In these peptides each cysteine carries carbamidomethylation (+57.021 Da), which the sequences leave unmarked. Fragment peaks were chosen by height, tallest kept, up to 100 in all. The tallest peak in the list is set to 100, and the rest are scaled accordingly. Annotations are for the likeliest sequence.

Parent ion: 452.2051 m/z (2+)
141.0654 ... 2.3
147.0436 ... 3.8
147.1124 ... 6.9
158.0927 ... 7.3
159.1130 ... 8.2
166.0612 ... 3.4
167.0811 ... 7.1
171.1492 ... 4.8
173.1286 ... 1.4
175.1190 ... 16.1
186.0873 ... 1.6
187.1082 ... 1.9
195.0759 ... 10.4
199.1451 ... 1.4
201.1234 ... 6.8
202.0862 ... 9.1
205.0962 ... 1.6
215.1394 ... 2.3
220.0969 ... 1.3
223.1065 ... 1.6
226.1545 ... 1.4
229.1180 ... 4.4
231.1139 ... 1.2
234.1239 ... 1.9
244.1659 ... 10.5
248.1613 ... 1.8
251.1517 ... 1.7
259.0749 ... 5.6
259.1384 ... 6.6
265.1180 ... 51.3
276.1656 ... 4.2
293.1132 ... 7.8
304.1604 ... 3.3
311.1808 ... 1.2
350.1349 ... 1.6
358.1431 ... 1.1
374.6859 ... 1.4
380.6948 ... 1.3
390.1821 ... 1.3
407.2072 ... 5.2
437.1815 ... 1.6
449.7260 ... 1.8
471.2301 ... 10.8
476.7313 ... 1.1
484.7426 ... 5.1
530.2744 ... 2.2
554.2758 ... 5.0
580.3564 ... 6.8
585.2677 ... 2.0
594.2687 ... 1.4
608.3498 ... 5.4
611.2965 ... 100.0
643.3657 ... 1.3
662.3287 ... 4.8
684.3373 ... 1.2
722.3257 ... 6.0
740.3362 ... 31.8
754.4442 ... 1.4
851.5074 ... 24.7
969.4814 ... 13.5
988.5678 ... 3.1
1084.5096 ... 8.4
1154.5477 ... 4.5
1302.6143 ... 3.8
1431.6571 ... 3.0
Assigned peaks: [(175.1190, "y1"), (276.1656, "y2"), (407.2072, "y3"), (554.2758, "y4"), (611.2965, "y5"), (740.3362, "y6"), (293.1132, "b2"), (350.1349, "b3"), (158.0927, "y1-NH3"), (259.1384, "y2-NH3"), (390.1821, "y3-NH3"), (594.2687, "y5-NH3"), (722.3257, "y6-H2O"), (265.1180, "a2"), (205.0962, "GF internal")]
Possible identities: {"YEGFMTR": 0.99}
Modifications: none | Elemental formula: C40H58N10O12S | Precursor mass error: +0.0 ppm | Matched intensity: 53% | Cleavages seen: 6 of 6 | Organism: Caenorhabditis elegans | Precursor neutral mass: 902.396 Da

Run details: In terms of species, the sample is from Caenorhabditis elegans. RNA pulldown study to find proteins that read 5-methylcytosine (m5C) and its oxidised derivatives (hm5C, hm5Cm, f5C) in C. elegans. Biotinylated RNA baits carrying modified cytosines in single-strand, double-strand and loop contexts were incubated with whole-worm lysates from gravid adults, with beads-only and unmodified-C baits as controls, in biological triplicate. Experimental condition: material: whole worm lysate, RNA bait pulldown; time: gravid adult; medium: NGM plates with E. coli HB101. The digestion used trypsin. Measurements were performed with Q Exactive as the instrument. Charge deconvolution was applied to those fragments whose charge was readable.